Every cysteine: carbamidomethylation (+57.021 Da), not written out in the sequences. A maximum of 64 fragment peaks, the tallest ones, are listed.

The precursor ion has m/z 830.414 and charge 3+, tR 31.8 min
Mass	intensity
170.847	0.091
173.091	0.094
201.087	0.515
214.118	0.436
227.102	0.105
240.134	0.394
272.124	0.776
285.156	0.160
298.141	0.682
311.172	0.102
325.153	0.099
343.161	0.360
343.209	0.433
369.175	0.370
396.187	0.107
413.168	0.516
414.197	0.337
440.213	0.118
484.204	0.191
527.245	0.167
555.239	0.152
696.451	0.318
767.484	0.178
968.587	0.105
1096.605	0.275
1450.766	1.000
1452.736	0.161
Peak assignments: {"y3 +PAR": 343.209, "y6 +PKK": 696.451, "y7 +A": 767.484, "y10 +EAE": 1096.605, "y14": 1450.766, "b3 +AAA": 214.118, "b4 +E": 343.161, "b5 +A": 414.197, "b4-H2O": 325.153, "b5-H2O": 396.187, "int(AE-CO)": 173.091, "int(AE)": 201.087, "int(AAP)": 240.134, "int(AAE)": 272.124, "int(PAE)": 298.141, "int(AAPA)": 311.172, "int(EAAP)": 369.175, "int(PAED)": 413.168, "int(PAEDA)": 484.204, "int(PAEDAA)": 555.239}
Plausible peptides:
1. AAAEAAPAEDAAPAADEAEAPKKPAR | good, 90%
Chemical formula: C105H169N31O39
Share of listed intensity explained: 89%
Order taken from the database: A6-A12, P13-D16, E17-E19, P21-K23, P24-R26

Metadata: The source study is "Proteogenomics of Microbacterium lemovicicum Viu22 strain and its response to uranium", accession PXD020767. The biological material was derived from Microbacterium sp. LEw-1055. Protease: trypsin. Mass spectrometer used: Q Exactive HF.